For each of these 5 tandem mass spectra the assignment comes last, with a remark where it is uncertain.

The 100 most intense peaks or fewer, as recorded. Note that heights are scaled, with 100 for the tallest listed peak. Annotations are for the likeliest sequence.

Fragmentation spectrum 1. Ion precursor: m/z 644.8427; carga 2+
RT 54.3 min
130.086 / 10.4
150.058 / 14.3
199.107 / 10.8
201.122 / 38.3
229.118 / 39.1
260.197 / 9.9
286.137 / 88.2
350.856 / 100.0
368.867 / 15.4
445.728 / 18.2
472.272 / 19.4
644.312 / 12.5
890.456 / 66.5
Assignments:
260.20  y(2)
472.27  y(4)
890.46  y(8)
445.73  y(8) 2+
229.12  b(2)
286.14  b(3)
130.09  y(1)-NH3
201.12  a(2)
199.11  int PT
Ranked matches:
* DIGLPTGYPDLK, 90%
Molecular formula: C59H93N13O19
Cleavages seen: 5 of 11
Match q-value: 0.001

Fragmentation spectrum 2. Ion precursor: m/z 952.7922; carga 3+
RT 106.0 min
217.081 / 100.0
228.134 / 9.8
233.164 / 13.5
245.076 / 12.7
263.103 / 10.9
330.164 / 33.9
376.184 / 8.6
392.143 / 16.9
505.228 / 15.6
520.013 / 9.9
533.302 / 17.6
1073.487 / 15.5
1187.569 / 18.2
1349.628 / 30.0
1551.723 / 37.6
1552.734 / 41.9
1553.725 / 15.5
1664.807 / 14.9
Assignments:
533.30  y(4)
1073.49  y(8)
1349.63  y(10)
1551.72  y(12)
1664.81  y(13)
217.08  b(2)
330.16  b(3)
228.13  int LN
245.08  int DE
263.10  int FD
376.18  int IFD
392.14  int FDE
505.23  int EIFD
1552.73  y(12) iso1
1553.73  y(12) iso2
Ranked matches:
* SEIFDEILNMITTYIDFYDETKR, 90%
Molecular formula: C129H194N28O43S
Cleavages seen: 7 of 22
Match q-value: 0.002

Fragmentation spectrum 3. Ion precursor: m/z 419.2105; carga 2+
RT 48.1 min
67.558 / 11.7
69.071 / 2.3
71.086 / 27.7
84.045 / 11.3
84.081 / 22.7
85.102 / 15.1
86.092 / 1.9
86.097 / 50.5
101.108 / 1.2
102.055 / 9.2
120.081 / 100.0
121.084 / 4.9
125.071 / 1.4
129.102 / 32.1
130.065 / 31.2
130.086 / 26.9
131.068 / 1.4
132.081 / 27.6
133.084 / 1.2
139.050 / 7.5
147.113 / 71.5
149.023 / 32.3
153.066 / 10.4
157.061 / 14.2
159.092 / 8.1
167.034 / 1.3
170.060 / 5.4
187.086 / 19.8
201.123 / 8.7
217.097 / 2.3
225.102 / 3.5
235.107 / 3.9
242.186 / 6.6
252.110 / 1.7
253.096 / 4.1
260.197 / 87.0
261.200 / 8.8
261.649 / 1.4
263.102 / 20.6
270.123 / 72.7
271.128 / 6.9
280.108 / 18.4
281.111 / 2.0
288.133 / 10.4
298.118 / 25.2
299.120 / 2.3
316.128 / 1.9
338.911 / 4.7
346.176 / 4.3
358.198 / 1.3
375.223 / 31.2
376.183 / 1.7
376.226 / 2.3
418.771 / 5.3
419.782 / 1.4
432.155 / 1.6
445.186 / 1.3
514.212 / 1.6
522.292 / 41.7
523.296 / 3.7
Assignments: none
Ranked matches: no reliable match

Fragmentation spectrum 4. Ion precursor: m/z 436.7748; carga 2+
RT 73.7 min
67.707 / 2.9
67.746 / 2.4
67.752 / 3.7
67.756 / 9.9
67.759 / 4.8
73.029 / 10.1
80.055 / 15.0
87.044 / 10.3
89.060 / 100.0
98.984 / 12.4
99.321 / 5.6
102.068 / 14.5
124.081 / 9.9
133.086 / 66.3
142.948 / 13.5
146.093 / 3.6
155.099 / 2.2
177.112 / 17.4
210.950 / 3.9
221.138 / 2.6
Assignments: none
Ranked matches: unassigned

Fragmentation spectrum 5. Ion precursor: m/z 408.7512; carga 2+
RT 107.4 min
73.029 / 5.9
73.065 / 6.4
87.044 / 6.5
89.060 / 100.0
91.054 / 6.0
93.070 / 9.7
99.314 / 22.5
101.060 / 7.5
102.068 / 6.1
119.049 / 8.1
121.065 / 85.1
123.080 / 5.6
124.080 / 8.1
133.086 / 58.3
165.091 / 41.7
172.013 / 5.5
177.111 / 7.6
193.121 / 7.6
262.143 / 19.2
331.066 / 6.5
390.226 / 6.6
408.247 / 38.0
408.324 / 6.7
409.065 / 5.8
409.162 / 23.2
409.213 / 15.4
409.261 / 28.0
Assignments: none
Ranked matches: no peptide assigned

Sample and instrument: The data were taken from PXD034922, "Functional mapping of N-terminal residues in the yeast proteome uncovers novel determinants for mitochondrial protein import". Species: Saccharomyces cerevisiae. Protein cleavage by trypsin. Fragmentation was carried out by HCD, with Q Exactive as the instrument.